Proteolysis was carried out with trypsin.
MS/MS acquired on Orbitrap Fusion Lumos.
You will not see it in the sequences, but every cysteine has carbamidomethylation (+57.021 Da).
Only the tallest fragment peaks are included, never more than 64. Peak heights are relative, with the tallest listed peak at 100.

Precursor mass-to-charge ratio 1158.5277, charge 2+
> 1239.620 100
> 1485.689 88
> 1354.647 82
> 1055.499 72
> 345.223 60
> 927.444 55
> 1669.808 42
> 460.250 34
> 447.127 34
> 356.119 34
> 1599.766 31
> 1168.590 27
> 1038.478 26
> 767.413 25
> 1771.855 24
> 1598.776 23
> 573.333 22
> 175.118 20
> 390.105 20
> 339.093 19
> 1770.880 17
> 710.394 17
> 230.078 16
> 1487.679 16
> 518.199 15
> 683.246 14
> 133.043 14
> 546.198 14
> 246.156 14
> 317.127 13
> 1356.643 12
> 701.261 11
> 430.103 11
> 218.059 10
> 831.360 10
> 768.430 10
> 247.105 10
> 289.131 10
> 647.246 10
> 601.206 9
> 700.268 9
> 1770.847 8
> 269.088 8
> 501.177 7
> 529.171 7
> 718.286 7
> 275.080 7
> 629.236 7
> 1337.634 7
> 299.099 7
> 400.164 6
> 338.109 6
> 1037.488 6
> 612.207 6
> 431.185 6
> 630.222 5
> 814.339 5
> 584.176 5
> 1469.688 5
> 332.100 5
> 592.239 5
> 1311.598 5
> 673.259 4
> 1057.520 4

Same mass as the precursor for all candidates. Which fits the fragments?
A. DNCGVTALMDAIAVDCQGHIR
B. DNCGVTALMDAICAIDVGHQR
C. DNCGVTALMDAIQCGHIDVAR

C
Per candidate, the matched b and y ions number 16 for A, 16 for B and 23 for C.

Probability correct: 99%
Matched peaks: 175.118 [y1 +R] | 246.156 [y2 +A] | 345.223 [y3 +V] | 460.250 [y4 +D] | 573.333 [y5 +I] | 710.394 [y6 +H] | 767.413 [y7 +G] | 927.444 [y8 +C] | 1055.499 [y9 +Q] | 1168.590 [y10 +I] | 1239.620 [y11 +A] | 1354.647 [y12 +D] | 1485.689 [y13 +M] | 1598.776 [y14 +L] | 1669.808 [y15 +A] | 1770.847 [y16 +T] | 230.078 [b2 +DN] | 390.105 [b3 +C] | 447.127 [b4 +G] | 546.198 [b5 +V] | 647.246 [b6 +T] | 718.286 [b7 +A] | 831.360 [b8 +L] | 1037.488 [y9-H2O] | 1038.478 [y9-NH3] | 1337.634 [y12-NH3] | 430.103 [b4-NH3] | 529.171 [b5-NH3] | 629.236 [b6-H2O] | 630.222 [b6-NH3] | 700.268 [b7-H2O] | 701.261 [b7-NH3] | 814.339 [b8-NH3] | 518.199 [a5] | 218.059 [internal-CG] | 275.080 [internal-NC] | 317.127 [internal-CGV] | 332.100 [internal-NCG] | 133.043 [immonium C(cam)] | 1599.766 [y14+i]